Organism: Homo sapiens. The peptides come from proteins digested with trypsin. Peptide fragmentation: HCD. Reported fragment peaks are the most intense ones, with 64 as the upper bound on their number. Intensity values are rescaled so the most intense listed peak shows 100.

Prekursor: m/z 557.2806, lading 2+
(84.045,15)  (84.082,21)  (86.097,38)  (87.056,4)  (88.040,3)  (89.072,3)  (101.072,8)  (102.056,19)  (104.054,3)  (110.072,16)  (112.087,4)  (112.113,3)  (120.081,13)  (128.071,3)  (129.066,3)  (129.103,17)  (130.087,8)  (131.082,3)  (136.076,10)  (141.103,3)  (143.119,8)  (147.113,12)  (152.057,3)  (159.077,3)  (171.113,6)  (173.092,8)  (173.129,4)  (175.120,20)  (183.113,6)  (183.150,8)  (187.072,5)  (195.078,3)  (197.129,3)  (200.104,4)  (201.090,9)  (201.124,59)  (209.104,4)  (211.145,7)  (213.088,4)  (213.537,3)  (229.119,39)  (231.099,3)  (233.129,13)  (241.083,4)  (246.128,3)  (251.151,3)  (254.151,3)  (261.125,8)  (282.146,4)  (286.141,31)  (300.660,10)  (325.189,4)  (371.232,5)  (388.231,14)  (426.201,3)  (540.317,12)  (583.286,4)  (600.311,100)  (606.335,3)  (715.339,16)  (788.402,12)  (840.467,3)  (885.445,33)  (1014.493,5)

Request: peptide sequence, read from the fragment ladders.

Precursor: m/z 557.2806; charge: 2+; neutral mass: 1112.547 Da.

y series | from C-terminus | start H2O + H+ (19.018):
y1 175.120: +156.102 = R
y3 388.231: +213.111 = a gap that fits G + R, or N + V (order open)
y5 600.311: +212.080 = a gap that fits D + P (order open)
y6 715.339: +115.028 = D
y8 885.445: +170.106 = a gap that fits A + V, or G + L/I (order open)
y9 1014.493: +129.048 = E
From the last y ion to the intact peptide (MH+): 99.06 = V

Take a proton (1.007) as the start and read the b series from the N-terminus:
b2 229.119: +228.112 = a gap that fits D + L/I, or E + V, or M + P (order open)
b3 286.141: +57.022 = G

From b 286.141, y 715.339 and the neutral mass: 113.08 = L/I

The steps fix VEGLD{212.080}{213.111}R, where a mass stands for residues that they leave open. Any L could be I.

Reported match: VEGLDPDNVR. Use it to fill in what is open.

The gap of 212.080 is PD, calculated 212.080.
The gap of 213.111 is NV, calculated 213.111.
Total: 1112.546 Da calculated, 1112.547 Da from the precursor.

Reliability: 99%
Peaks accounted for: 84.045 = E-H2O immonium, 86.097 = L/I immonium, 87.056 = N immonium, 88.040 = D immonium, 102.056 = E immonium, 112.087 = R-NH3 immonium, 143.119 = int GL-CO, 159.077 = int EG-CO, 171.113 = int GL, 175.120 = y1, 187.072 = int EG, 201.124 = a2, 213.088 = int DP, 229.119 = b2, 286.141 = b3, 300.660 = y5++, 388.231 = y3, 426.201 = int PDNV, 583.286 = y5-NH3, 600.311 = y5, 715.339 = y6, 885.445 = y8, 1014.493 = y9